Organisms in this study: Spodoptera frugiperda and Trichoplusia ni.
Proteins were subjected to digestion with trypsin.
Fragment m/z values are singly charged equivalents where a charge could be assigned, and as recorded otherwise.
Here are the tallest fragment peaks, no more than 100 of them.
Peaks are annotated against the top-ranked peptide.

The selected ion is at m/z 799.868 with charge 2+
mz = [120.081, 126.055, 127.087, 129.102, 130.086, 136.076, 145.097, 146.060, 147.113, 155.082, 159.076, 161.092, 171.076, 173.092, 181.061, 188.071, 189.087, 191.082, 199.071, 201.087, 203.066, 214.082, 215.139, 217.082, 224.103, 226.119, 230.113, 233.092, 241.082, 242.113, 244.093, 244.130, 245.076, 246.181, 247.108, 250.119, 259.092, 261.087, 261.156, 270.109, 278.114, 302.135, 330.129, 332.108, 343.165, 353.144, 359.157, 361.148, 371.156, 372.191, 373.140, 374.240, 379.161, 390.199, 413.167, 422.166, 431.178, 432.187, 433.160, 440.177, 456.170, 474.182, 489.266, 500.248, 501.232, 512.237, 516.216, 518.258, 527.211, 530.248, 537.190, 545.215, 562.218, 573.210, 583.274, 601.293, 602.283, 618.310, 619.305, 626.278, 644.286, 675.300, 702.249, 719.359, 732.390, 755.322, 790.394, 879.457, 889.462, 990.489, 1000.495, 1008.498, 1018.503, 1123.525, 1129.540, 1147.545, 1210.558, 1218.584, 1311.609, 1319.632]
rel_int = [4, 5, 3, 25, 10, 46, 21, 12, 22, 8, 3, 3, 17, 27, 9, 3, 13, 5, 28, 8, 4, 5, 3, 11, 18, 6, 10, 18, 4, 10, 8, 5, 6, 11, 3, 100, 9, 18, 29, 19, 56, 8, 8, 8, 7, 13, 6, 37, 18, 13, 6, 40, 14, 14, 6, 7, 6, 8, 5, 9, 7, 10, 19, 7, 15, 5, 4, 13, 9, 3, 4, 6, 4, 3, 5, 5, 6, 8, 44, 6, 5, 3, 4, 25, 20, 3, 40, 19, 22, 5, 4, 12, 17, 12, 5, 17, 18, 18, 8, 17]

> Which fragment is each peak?
ion	m/z
F immonium	120.081
y1-18	129.102
y1-17	130.086
y1	147.113
a2	189.087
b2-18	199.071
b2	217.082
y2-17	244.130
y2	261.156
b3-18	270.109
int. SDE	332.108
int. TQE	359.157
b4-18	371.156
y3-18	372.191
y3	390.199
int. TSDE	433.160
y4-18	500.248
y4-17	501.232
y4	518.258
b6-18	573.210
y5-18	601.293
y5-17	602.283
y5	619.305
y6	732.390
y7	879.457
y8-18	990.489
y8	1008.498
y9	1123.525
y10	1210.558
y11	1311.609

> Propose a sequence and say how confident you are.
1. ESATSDEFLTQENK	probable, 90%

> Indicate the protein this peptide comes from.
Large ribosomal subunit protein uL3m (LOC118273176, A0A9R0D9Z0, Spodoptera frugiperda), residues 41 to 54.